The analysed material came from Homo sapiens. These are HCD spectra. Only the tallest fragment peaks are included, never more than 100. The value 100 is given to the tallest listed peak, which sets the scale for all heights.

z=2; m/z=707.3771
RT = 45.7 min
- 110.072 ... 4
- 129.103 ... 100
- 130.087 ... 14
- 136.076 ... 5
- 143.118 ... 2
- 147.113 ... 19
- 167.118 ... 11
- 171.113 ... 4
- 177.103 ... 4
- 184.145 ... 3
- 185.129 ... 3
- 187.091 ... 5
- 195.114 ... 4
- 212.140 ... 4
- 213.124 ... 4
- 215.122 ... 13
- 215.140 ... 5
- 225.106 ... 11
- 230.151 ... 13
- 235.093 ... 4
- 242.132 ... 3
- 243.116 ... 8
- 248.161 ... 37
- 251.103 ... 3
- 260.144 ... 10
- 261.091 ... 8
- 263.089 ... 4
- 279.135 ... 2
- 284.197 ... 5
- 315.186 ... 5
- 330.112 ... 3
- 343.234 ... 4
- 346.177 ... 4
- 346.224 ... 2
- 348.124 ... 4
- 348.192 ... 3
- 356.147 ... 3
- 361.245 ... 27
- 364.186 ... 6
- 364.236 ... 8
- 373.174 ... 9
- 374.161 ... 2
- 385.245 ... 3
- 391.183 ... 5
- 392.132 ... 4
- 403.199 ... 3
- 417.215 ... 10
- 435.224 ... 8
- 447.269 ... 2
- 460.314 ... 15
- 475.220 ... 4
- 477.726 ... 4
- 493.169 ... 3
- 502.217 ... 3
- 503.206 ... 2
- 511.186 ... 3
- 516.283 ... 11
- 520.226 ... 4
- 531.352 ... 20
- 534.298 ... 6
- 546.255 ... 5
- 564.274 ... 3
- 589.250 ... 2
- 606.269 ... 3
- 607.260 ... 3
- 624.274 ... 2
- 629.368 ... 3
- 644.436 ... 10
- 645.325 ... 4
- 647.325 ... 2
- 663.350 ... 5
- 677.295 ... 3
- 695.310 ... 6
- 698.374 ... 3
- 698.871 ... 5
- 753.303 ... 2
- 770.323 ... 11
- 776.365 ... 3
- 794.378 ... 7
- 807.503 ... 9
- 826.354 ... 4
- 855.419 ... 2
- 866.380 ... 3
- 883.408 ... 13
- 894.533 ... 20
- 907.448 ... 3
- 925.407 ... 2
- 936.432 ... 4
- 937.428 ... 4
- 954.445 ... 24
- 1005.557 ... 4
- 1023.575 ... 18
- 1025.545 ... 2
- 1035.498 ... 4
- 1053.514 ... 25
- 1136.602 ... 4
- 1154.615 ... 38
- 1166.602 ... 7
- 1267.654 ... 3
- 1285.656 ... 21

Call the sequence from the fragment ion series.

Precursor: m/z 707.3771; charge: 2+; neutral mass: 1412.740 Da.

y series read C-terminus first; origin at water plus a proton (19.018):
y1 147.113: +128.095 = K
y2 248.161: +101.048 = T
y3 361.245: +113.084 = L/I
y4 460.314: +99.069 = V
y5 531.352: +71.038 = A
y6 644.436: +113.084 = L/I
y7 807.503: +163.067 = Y
y8 894.533: +87.030 = S
y9 1023.575: +129.042 = E
y10 1154.615: +131.040 = M
y11 1285.656: +131.041 = M
From the last y ion up to MH+: 128.09 = K

b series, read from the N-terminus, beginning at a proton (1.007):
b2 260.144: +259.137 = a gap that may be K + M (this step gives no order)
b3 391.183: +131.039 = M
b4 520.226: +129.043 = E
b5 607.260: +87.034 = S
b6 770.323: +163.063 = Y
b7 883.408: +113.085 = L/I
b8 954.445: +71.037 = A
b9 1053.514: +99.069 = V
b10 1166.602: +113.088 = L/I
b11 1267.654: +101.052 = T
From the final b ion to the full peptide (MH+, water subtracted): 128.08 = K

Matched to KMMESYIAVLTK, 1412.741 Da calc. Telling L from I takes more than these masses.

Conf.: 0.99
Peak labels: 129.103 -> y1-H2O, 1154.615 -> y10, 248.161 -> y2, 361.245 -> y3, 1053.514 -> b9, 954.445 -> b8, 1285.656 -> y11, 531.352 -> y5, 894.533 -> y8, 147.113 -> y1, 1023.575 -> y9, 460.314 -> y4, 130.087 -> y1-NH3, 230.151 -> y2-H2O, 883.408 -> b7, 770.323 -> b6, 260.144 -> b2, 644.436 -> y6, 373.174 -> b3-H2O, 807.503 -> y7, 435.224 -> SYIA internal, 261.091 -> ME internal, 243.116 -> b2-NH3, 1166.602 -> b10, 364.186 -> SYI internal, 391.183 -> b3, 136.076 -> immonium Y, 698.871 -> p-NH3 2+, 284.197 -> IAV internal, 215.140 -> LT internal, 1136.602 -> y10-H2O, 520.226 -> b4, 343.234 -> y3-H2O, 392.132 -> MME internal, 348.124 -> MES internal, 1005.557 -> y9-H2O, 937.428 -> b8-H2O isotope, 171.113 -> AV internal, 263.089 -> MM internal, 1035.498 -> b9-H2O, 235.093 -> MM-CO internal, 477.726 -> b8 2+, 346.177 -> SYI-H2O internal, 936.432 -> b8-H2O, 502.217 -> b4-H2O, 242.132 -> b2-H2O, 698.374 -> p-H2O 2+, 251.103 -> SY internal, 330.112 -> MES-H2O internal, 185.129 -> IA internal, 1267.654 -> b11, 348.192 -> YIA internal, 511.186 -> MESY internal, 607.260 -> b5, 385.245 -> AVLT internal, 866.380 -> b7-NH3, 374.161 -> b3-NH3, 589.250 -> b5-H2O, 503.206 -> b4-NH3, 143.118 -> AV-CO internal, 753.303 -> b6-NH3